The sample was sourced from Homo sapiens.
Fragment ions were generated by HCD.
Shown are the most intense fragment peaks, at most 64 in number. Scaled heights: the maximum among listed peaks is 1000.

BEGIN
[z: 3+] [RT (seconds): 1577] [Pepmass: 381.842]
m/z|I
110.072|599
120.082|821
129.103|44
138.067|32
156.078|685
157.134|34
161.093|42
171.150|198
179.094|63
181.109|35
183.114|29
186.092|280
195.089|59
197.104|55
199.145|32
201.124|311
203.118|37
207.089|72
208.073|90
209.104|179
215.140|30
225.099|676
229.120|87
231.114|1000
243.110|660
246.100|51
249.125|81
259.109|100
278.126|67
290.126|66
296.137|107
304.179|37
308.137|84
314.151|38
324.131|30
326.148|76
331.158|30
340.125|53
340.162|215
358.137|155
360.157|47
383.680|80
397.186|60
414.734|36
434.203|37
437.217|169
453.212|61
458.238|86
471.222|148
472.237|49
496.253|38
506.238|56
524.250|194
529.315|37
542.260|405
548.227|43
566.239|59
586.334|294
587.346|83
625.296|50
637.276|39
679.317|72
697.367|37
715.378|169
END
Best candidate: EFTSHALDSH, probability 0.99
Molecular formula: C49H70N14O18
Calculated mass: 1142.4993 Da
Share of listed intensity explained: 65%
Cleavages seen: 8 of 9
Protein: tRNA (guanine(6)-N(2))-methyltransferase THUMP3 (THUMPD3, Q9BV44)
Position in protein: 174-183
Organism: Homo sapiens
Measured neutral mass: 1142.504 Da
Residues the ladder does not order: E1-F2
Fragment annotation: y1+ (156.078) | y2+ (243.110) | y3+ (358.137) | y4+ (471.222) | y5+ (542.260) | y6+ (679.317) | y6++ (340.162) | y7++ (383.680) | y8++ (434.203) | y1-H2O+ (138.067) | y2-H2O+ (225.099) | y3-H2O+ (340.125) | y4-H2O+ (453.212) | y5-H2O+ (524.250) | y6-H2O++ (331.158) | b2-H2O+ (259.109) | b3-H2O+ (360.157) | a2+ (249.125) | int(HA-CO) (181.109) | int(LD-CO) (201.124) | int(HA) (209.104) | int(LD) (229.120) | int(SHA-H2O) (278.126) | int(SHA) (296.137) | int(TSH-H2O) (308.137) | int(TSH) (326.148) | int(TSHA) (397.186) | int(HALD) (437.217) | Imm-H (110.072) | Imm-F (120.082)